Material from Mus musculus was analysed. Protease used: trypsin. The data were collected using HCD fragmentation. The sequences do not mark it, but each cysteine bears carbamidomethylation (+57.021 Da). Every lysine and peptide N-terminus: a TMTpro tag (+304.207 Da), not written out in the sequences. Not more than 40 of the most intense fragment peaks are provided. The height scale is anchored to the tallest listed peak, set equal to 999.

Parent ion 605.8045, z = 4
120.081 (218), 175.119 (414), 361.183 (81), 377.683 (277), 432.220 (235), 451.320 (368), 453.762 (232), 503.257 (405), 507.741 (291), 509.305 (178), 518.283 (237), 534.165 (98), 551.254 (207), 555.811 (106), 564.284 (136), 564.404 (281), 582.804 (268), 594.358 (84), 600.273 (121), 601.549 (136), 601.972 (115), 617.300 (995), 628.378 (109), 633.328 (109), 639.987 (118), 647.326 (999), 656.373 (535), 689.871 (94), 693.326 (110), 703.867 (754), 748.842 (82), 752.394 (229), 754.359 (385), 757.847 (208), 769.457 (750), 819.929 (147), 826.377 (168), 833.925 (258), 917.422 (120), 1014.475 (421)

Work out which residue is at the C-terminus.
Arginine, R.

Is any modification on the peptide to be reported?
No.

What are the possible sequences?
FGFLHEEELPYHNAAADR
Confidence: 99%
Other candidates: -

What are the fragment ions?
y1 +R (175.12), y3 +AD (361.18), y4 +A (432.22), y5 +A (503.26), y6 +N (617.30), y7 +H (754.36), y7 2+ (377.68), y8 +Y (917.42), y9 +P (1014.48), y9 2+ (507.74), y10 2+ +L (564.28), y12 2+ +EE (693.33), y13 2+ +E (757.85), y14 2+ +H (826.38), y14 3+ (551.25), b2 +FG (509.31), b3 +F (656.37), b4 +L (769.46), b5 2+ +H (453.76), b6 2+ +E (518.28), b7 2+ +E (582.80), b8 2+ +E (647.33), b9 2+ +L (703.87), b10 2+ +P (752.39), b11 2+ +Y (833.93), b12 3+ +H (601.97), b13 3+ +N (639.99), y6-NH3 (600.27), y13-H2O 2+ (748.84), a3 (628.38), prec-NH3 4+ (601.55), immonium F (120.08)

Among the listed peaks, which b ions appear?
b2, b3, b4, b5, b6, b7, b8, b9, b10, b11, b12 and b13.

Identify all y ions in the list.
y1, y3, y4, y5, y6, y7, y8, y9, y10, y12, y13 and y14.

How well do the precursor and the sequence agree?
Error in ppm: +0.3 (calculated m/z 605.8043).